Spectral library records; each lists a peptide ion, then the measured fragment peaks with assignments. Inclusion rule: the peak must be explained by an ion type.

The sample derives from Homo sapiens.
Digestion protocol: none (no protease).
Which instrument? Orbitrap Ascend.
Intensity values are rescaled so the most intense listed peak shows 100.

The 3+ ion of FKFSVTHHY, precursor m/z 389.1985
120.08 = 100 immonium F
319.14 = 49 y2
136.08 = 40 immonium Y
110.07 = 35 immonium H
743.35 = 20 y6
275.13 = 19 int. HH
557.25 = 18 y4
207.11 = 11 int. FS-CO
239.11 = 10 int. TH
456.20 = 9 y3
182.08 = 9 y1
376.17 = 8 int. THH
656.32 = 8 y5
301.13 = 8 y2-H2O
510.27 = 7 b4
235.11 = 7 int. FS
279.13 = 7 y4++
276.17 = 6 b2
890.42 = 6 y7
725.34 = 5 y6-H2O
445.71 = 5 y7++
383.53 = 4 precursor-NH3+++
358.16 = 4 int. THH-H2O
259.15 = 4 b2-NH3
Estimated probability: 0.99

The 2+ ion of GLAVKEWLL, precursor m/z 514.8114
784.44 = 100 b7
143.12 = 78 a2
858.51 = 66 y7
897.53 = 45 b8
132.10 = 34 y1
242.15 = 33 b3
688.40 = 31 y5
787.47 = 27 y6
557.31 = 21 int. KEWL
171.11 = 15 b2
598.36 = 15 b6
428.25 = 12 int. AVKE
245.19 = 11 y2
Estimated probability: 0.99

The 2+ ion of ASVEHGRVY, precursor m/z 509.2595
1017.51 = 100 precursor
631.33 = 40 y5
760.37 = 28 y6
859.44 = 20 y7
946.47 = 15 y8
494.27 = 15 y4
742.36 = 10 y6-H2O
737.37 = 8 b7
836.43 = 6 b8
240.13 = 5 b3-H2O
808.44 = 3 a8
928.46 = 2 y8-H2O
496.25 = 2 a5
524.25 = 2 b5
182.08 = 1 y1
110.07 = 1 immonium H
131.08 = 1 a2
159.08 = 1 b2
Estimated probability: 0.99